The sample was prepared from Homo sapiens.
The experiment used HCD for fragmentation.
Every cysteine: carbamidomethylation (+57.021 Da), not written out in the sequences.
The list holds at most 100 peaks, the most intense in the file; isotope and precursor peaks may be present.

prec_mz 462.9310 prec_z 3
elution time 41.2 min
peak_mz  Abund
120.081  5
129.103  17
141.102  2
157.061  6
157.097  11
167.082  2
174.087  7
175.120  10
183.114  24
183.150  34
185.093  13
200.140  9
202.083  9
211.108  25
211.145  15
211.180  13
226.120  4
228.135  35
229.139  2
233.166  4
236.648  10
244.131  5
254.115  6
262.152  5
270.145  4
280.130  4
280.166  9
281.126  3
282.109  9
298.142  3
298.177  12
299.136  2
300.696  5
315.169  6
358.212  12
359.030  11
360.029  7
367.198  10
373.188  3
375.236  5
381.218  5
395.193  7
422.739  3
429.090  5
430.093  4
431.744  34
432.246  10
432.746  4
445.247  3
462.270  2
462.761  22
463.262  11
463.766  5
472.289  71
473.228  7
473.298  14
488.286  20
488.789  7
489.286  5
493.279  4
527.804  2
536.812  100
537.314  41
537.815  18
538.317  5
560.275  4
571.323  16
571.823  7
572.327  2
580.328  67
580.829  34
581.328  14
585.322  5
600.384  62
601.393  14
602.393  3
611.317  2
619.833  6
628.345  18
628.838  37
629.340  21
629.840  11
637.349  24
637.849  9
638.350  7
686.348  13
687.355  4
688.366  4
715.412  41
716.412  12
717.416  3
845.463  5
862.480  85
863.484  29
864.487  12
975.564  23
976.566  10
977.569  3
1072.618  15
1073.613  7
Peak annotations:
y1 175.12
y2 262.15
y3 375.24
y4 472.29
y4(2+) 236.65
y5 600.38
y5(2+) 300.70
y6 715.41
y6(2+) 358.21
y7 862.48
y7(2+) 431.74
y8 975.56
y8(2+) 488.29
y9 1072.62
y9(2+) 536.81
y10(2+) 580.33
y11(2+) 637.35
b2 228.14
b3 315.17
y7-H2O(2+) 422.74
y9-H2O(2+) 527.80
y10-H2O(2+) 571.32
y11-H2O(2+) 628.35
y11-NH3(2+) 628.84
b2-NH3 211.11
b3-NH3 298.14
b4-NH3 395.19
a2 200.14
internal SP-CO 157.10
internal SP-H2O 167.08
internal NS-CO 174.09
internal PI-CO 183.15
internal SP 185.09
internal NS 202.08
internal PI 211.15
internal DK 244.13
internal SPI-H2O 280.17
internal NSP-H2O 281.13
internal SPI 298.18
internal NSP 299.14
internal SPIF 445.25
imm. F 120.08
b2 M+1 229.14
y7(2+) M+1 432.25
y7(2+) M+2 432.75
y8(2+) M+1 488.79
y8(2+) M+2 489.29
y9(2+) M+1 537.31
y9(2+) M+2 537.82
y9(2+) M+3 538.32
y10-H2O(2+) M+1 571.82
y10-H2O(2+) M+2 572.33
y10(2+) M+1 580.83
y10(2+) M+2 581.33
y11-NH3(2+) M+1 629.34
y11-NH3(2+) M+2 629.84
y11(2+) M+1 637.85
y11(2+) M+2 638.35
y6 M+1 716.41
y6 M+2 717.42
y7 M+1 863.48
y7 M+2 864.49
y8 M+1 976.57
y8 M+2 977.57
y9 M+1 1073.61
Likeliest peptide: LNSPIFDKPLSR 0.99
Formula: C63H103N17O18
Theoretical neutral mass: 1385.7667 Da
Precursor mass error: +3.2 ppm
Intensity explained: 82%
Bonds covered: 11 of 11
From protein: Cyclin-dependent kinase 16 (CDK16, Q00536)
Residues: 136-147
Organism: Homo sapiens
Observed mass: 1385.771 Da
Stretches of unproven order: none